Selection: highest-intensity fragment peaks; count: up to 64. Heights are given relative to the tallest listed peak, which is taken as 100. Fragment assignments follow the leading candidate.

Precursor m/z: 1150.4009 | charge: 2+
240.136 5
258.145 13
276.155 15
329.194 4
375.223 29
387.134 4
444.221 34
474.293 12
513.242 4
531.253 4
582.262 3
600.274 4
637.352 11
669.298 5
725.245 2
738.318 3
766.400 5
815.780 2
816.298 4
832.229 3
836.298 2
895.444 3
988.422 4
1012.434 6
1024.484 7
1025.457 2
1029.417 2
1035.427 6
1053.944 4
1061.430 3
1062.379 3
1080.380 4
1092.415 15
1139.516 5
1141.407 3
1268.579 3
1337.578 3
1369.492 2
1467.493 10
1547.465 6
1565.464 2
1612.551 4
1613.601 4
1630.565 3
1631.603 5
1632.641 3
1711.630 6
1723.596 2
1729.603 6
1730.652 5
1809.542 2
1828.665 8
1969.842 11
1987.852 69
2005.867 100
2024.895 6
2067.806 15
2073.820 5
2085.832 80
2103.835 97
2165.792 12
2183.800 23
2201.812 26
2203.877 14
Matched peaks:
ion	m/z
y2 +EK	276.155
y3 +V	375.223
y4 +V	474.293
y5 +Y	637.352
y6 +E	766.400
y7 +E	895.444
y8 +E	1024.484
y9 +D	1139.516
b3 +RTA	329.194
b4 +D	444.221
b5 +S	531.253
b13^2	832.229
y2-H2O	258.145
y11-H3PO4	1337.578
y11-H3PO4^2	669.298
y13-H3PO4^2	836.298
b5-H2O	513.242
b6-H3PO4	600.274
b13-H3PO4	1565.464
precursor-H2O^2	1141.407
Shortlist:
#1 RTADSS[Phospho]S[Phospho]S[Phospho]EDEEEYVVEK: 0.90
#2 RTADS[Phospho]SS[Phospho]S[Phospho]EDEEEYVVEK: 0.05
Too few site-determining ions to place the modification firmly.
Calculated mass: 2298.7855 Da
Intensity explained: 22%
Protein match: Chromobox protein homolog 5 (CBX5, P45973)
Position in protein: 7-24
Measured neutral mass: 2298.787 Da
Residues the ladder does not order: R1-A3, S6-E9, E17-K18

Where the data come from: Species of origin: Homo sapiens. Digestion of the proteins employed trypsin. Acquisition instrument: Q Exactive HF-X. The software merged each recognised isotope cluster into one peak at charge 1.